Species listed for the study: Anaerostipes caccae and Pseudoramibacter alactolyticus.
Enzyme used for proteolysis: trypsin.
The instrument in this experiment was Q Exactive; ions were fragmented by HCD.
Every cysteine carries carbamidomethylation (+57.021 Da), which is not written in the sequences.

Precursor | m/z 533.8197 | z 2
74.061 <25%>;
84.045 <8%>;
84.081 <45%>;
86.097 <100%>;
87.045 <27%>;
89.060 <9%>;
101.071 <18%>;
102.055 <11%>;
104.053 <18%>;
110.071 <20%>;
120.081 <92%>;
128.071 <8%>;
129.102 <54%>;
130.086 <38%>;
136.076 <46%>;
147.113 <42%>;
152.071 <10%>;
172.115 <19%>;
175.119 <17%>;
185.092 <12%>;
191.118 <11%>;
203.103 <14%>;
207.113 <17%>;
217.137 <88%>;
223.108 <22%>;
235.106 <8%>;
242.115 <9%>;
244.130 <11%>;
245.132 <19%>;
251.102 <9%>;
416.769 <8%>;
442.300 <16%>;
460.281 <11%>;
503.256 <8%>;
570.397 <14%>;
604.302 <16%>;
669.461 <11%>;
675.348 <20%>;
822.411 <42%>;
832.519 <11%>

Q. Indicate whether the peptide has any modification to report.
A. No, none to report.

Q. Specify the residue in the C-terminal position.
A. K, that is, lysine.

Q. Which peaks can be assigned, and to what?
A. [(120.081, "immonium F"), (129.102, "y1-H2O"), (136.076, "immonium Y"), (84.081, "immonium K-NH3"), (147.113, "y1"), (130.086, "y1-NH3"), (207.113, "a2"), (442.300, "y4"), (570.397, "y5"), (460.281, "y8++"), (669.461, "y6"), (832.519, "y7"), (416.769, "y7++"), (235.106, "b2")]

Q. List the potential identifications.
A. FSYVKPVVK, probability 0.99

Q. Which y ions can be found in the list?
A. y1, y4, y5, y6, y7 and y8.

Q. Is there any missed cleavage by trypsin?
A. No.

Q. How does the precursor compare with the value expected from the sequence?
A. The theoretical value, m/z 533.8184, yields a relative error of +2.4 ppm.

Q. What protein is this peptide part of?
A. Transcriptional regulator, BlaI/MecI/CopY family (ANACAC_00473, B0MA98, Anaerostipes caccae), residues 68 to 76.